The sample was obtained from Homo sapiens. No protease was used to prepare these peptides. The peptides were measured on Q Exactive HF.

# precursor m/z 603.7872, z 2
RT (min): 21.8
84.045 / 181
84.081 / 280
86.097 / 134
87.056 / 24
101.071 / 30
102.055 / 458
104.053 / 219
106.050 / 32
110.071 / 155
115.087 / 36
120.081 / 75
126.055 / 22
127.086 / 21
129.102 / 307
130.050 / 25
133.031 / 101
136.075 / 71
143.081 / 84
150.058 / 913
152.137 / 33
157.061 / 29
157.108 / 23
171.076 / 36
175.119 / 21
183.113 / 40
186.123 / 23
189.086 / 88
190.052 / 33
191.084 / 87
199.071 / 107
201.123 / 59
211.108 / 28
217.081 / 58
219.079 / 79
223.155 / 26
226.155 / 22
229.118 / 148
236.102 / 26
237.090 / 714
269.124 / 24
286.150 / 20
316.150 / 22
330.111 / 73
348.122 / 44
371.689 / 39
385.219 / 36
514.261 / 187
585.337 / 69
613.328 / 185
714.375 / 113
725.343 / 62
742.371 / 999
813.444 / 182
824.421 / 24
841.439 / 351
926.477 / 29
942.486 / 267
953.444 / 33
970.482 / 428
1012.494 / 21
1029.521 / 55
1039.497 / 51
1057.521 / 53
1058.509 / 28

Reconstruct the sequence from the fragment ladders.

The precursor at m/z 603.7872 with charge 2+ has a neutral mass of 1205.560 Da.

b series (read from the N-terminus; start 1.007, a proton):
b2 286.150: +285.143 = a gap (could be E + R, or V + W, in either order)
b3 385.219: +99.069 = V
b4 514.261: +129.042 = E
b5 613.328: +99.067 = V
b6 742.371: +129.043 = E
b7 841.439: +99.068 = V
b8 970.482: +129.043 = E
b9 1057.521: +87.039 = S
Between the last b ion and the whole peptide (MH+ - H2O): 131.04 = M

Combined: <gap 285.143>VEVEVESM. These steps give only the mass of each gap.

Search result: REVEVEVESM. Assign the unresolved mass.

Gap 285.143 -> RE (285.144)
Calculated mass 1205.560 Da; observed 1205.560 Da.

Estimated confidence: high, 99%
What each peak is: 84.045 is Imm-E-H2O; 102.055 is Imm-E; 104.053 is Imm-M; 150.058 is y1; 189.086 is internal-ES-CO; 199.071 is internal-ES-H2O; 201.123 is internal-EV-CO; 211.108 is internal-EV-H2O; 217.081 is internal-ES; 219.079 is y2-H2O; 229.118 is internal-EV; 237.090 is y2; 269.124 is b2-NH3; 286.150 is b2; 316.150 is internal-VES; 348.122 is y3-H2O; 371.689 is b6++; 385.219 is b3; 514.261 is b4; 585.337 is a5; 613.328 is b5; 714.375 is a6; 725.343 is b6-NH3; 742.371 is b6; 813.444 is a7; 841.439 is b7; 942.486 is a8; 970.482 is b8; 1029.521 is a9; 1039.497 is b9-H2O; 1057.521 is b9